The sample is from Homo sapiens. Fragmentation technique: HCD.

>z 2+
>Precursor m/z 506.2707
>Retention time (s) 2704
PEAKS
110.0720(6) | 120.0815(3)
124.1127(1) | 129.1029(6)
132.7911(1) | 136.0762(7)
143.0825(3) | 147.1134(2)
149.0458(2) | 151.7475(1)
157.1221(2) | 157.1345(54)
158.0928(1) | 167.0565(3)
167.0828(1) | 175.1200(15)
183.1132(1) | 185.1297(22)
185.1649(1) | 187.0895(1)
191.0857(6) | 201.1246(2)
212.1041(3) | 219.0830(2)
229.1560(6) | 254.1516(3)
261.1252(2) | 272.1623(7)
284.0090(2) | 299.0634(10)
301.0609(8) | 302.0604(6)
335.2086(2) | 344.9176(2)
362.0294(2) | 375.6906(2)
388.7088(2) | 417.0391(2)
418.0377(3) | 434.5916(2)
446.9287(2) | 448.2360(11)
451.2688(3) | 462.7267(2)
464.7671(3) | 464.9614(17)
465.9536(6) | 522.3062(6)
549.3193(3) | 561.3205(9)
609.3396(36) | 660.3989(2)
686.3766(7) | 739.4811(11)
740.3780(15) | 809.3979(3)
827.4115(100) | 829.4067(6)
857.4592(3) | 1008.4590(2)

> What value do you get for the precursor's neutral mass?
1010.527 Da, which is the difference m/z − 1.00728 multiplied by 2.

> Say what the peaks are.
mz,ion
175.1200,y1+
451.2688,y3+
522.3062,y4+
609.3396,y5+
740.3780,y6+
827.4115,y7+
185.1297,b2+
272.1623,b3+
158.0928,y1-NH3+
809.3979,y7-H2O+
254.1516,b3-H2O+
157.1345,a2+
183.1132,IS-H2O internal
191.0857,SM-CO internal
201.1246,IS internal
219.0830,SM internal
136.0762,immonium Y

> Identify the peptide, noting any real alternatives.
AISMSAYLR (confidence 99%)

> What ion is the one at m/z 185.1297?
m/z 185.1297: b2+, the first 2 residues (AI), charge 1+.